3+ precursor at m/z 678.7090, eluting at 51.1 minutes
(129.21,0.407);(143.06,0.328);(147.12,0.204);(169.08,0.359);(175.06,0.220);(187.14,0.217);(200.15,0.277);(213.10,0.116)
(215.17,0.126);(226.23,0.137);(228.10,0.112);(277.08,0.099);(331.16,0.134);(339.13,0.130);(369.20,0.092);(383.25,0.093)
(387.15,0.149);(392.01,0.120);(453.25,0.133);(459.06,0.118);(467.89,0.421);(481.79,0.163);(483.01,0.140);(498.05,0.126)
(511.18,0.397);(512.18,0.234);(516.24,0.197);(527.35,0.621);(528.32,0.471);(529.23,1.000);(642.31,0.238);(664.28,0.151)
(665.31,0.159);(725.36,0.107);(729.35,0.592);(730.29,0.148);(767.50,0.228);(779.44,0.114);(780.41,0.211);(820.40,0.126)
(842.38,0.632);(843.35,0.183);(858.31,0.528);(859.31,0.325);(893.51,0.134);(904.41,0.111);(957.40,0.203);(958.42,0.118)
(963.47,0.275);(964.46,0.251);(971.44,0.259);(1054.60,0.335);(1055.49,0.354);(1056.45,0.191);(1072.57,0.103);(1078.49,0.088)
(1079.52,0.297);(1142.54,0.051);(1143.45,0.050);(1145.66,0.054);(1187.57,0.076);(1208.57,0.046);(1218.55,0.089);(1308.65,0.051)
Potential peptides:
  QVEIKEGPVPVSEDPVAIK, near certain, 98%
Mods: none
Mass error: +0.3 ppm
Backbone bonds with an ion: 8 of 18
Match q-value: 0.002
Observed mass: 2033.105 Da
What each peak is: 129.21: y1-H2O, 147.12: y1, 200.15: a2, 228.10: b2, 331.16: y3, 339.13: b3-H2O, 453.25: b4-NH3, 481.79: b9-H2O^2+, 527.35: y5, 642.31: y6, 858.31: y8, 859.31: y8 isotope, 904.41: y17^2+, 957.40: y9, 958.42: y9 isotope, 1054.60: y10

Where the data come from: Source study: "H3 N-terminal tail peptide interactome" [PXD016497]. Organism(s): Xenopus laevis. Conditions of this sample: material: egg extract; extract: biotinylated H3.3 N-terminal tail peptide pull-down, streptavidin beads. The proteins underwent trypsin digestion. These are HCD spectra acquired on Orbitrap Fusion. MS2 resolution: low (0.5 m/z tolerance).